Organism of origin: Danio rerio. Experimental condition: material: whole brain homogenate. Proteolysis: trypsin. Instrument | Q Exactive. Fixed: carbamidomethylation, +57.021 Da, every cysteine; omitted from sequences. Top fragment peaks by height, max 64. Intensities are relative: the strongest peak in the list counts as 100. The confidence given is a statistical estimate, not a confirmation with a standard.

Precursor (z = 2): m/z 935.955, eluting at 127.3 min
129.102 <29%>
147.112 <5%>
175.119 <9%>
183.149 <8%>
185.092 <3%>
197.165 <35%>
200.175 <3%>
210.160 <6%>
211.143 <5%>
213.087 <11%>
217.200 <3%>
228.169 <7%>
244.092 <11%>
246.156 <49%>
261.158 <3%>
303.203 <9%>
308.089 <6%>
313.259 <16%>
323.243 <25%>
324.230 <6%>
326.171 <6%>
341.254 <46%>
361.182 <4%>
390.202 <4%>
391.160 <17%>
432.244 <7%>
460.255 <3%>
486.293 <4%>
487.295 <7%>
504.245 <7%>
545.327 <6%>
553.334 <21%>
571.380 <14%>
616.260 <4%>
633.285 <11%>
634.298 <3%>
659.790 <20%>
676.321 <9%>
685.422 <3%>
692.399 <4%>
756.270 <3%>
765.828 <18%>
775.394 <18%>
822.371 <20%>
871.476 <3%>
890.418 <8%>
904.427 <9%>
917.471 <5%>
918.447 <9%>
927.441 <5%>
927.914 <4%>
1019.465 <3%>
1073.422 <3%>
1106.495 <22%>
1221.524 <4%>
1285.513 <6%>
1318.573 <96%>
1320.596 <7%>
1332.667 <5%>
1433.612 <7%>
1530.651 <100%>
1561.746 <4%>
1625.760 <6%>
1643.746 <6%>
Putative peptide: KVIPDPDSEDVSEVDAR
Confidence in the match: 99%
Mods: none
Molecular formula: C78H127N21O32
Calculated mass: 1869.8956 Da
Bonds covered: 14 of 16
From protein: Brahma protein-like protein 1 (smarca4a, Q7ZSY3)
Residues: 701-717
Identified fragments: 175.119 [y1] | 185.092 [int. PD-CO] | 200.175 [a2] | 210.160 [b2-H2O] | 211.143 [b2-NH3] | 213.087 [int. PD] | 228.169 [b2] | 246.156 [y2] | 313.259 [a3] | 323.243 [b3-H2O] | 324.230 [b3-NH3] | 326.171 [int. IPD] | 341.254 [b3] | 361.182 [y3] | 460.255 [y4] | 553.334 [b5] | 659.790 [y12^2] | 676.321 [y6] | 765.828 [y14^2] | 775.394 [y7] | 822.371 [y15^2] | 890.418 [y8] | 927.441 [parent-NH3^2] | 1019.465 [y9] | 1106.495 [y10] | 1221.524 [y11] | 1318.573 [y12] | 1433.612 [y13] | 1530.651 [y14] | 1625.760 [b15] | 1643.746 [y15]